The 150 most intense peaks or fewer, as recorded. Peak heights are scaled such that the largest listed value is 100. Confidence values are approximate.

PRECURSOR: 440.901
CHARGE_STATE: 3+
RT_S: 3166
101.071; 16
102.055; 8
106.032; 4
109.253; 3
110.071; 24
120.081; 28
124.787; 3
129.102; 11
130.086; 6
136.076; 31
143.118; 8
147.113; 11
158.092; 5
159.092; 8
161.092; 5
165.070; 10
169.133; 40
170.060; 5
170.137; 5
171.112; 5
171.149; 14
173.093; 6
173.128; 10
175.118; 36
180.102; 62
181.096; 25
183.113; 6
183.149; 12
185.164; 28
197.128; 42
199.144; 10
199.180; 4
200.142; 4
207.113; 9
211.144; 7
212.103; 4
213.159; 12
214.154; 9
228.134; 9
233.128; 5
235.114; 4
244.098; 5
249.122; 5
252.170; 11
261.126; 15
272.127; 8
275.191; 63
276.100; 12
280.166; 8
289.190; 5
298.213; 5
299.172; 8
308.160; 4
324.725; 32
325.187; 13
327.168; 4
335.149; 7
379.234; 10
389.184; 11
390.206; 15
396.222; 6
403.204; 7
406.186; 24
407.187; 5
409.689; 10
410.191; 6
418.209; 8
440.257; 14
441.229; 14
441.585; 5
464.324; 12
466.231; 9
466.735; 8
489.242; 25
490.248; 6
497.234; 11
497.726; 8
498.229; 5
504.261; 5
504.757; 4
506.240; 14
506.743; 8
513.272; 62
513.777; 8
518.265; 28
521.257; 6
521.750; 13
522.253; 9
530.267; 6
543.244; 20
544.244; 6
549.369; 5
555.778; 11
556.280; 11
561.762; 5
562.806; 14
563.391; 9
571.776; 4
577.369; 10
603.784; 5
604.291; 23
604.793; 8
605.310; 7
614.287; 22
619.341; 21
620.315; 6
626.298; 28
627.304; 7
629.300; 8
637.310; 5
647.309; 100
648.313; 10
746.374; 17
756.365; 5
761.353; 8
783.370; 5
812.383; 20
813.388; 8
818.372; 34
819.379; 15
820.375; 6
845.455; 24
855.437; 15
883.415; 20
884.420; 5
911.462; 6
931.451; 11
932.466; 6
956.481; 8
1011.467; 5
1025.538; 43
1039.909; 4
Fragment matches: 175.118 [y1 +R] | 418.209 [y3 +QD] | 489.242 [y4 +A] | 626.298 [y5 +H] | 812.383 [y6 +W] | 883.415 [y7 +A] | 1011.467 [y8 +Q] | 506.240 [y8²⁺] | 555.778 [y9²⁺ +V] | 604.291 [y10²⁺ +P] | 403.204 [y10³⁺] | 211.144 [b2 +LP] | 158.092 [y1-NH3] | 497.234 [y8-H2O²⁺] | 497.726 [y8-NH3²⁺] | 183.149 [a2] | 101.071 [imm Q] | 110.071 [imm H] | 159.092 [imm W] | 490.248 [y4 isotope] | 498.229 [y8-NH3²⁺ isotope] | 506.743 [y8²⁺ isotope] | 556.280 [y9²⁺ isotope] | 604.793 [y10²⁺ isotope] | 627.304 [y5 isotope] | 813.388 [y6 isotope] | 884.420 [y7 isotope]
Peptide call: LPVQAWHAQDR (confident, 99%)
PTMs: none; Formula: C59H89N19O16; Calculated monoisotopic mass: 1319.6735 Da; Share of listed intensity explained: 20%; Cleavages seen: 9 of 10; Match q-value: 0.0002; Neutral mass: 1319.681 Da
Likely co-fragmented peptide: IM(+15.99)QLGFAHAC(+57.02)R [z=3] - 261.126 [b2] | 335.149 [y2] | 389.184 [b3] | 406.186 [y3] | 543.244 [y4] | 761.353 [y6] | 818.372 [y7] | 931.451 [y8]

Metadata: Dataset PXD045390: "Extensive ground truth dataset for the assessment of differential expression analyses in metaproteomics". Proteolysis was carried out with trypsin. The fragmentation method was HCD, and the measurements were made on Orbitrap Exploris 480.